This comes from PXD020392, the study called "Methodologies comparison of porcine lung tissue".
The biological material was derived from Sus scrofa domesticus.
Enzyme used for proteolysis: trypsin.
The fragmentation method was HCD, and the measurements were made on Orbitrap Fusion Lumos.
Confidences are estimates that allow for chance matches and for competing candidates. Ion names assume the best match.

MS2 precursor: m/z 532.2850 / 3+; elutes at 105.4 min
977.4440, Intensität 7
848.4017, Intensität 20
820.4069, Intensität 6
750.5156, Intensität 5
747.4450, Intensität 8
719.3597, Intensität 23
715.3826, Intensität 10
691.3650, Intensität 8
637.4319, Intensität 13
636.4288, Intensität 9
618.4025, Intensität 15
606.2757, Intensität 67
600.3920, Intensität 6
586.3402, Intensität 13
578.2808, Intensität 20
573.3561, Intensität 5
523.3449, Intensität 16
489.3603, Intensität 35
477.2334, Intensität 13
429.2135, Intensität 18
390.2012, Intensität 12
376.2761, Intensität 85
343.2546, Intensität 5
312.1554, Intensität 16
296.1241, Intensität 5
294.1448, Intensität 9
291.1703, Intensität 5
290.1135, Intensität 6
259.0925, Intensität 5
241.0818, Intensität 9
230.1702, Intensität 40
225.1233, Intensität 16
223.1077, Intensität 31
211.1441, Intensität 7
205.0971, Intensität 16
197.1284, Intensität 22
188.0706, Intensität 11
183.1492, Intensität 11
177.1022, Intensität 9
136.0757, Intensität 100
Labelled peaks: y(1) at 376.2761; y(2) at 489.3603; y(3) at 618.4025; y(4) at 747.4450; b(1) at 390.2012; b(2) at 477.2334; b(3) at 606.2757; b(4) at 719.3597; b(5) at 848.4017; b(6) at 977.4440; y(3)-H2O at 600.3920; a(3) at 578.2808; a(4) at 691.3650; a(5) at 820.4069; int EE-H2O at 241.0818; int EE at 259.0925; tag ion at 230.1702
First choice: (+229.16)-C(+57.02)SELEEELK(+229.16), near certain, 99%
Modifications: a TMT 6/10/11-plex tag on the N-terminus, carbamidomethylation on C1 and a TMT 6/10/11-plex tag on K9
Calculated monoisotopic mass: 1593.8326 Da
Mass error: +0.4 ppm
Explained intensity: 51%
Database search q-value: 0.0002
Neutral mass: 1593.833 Da
Order taken from the database: none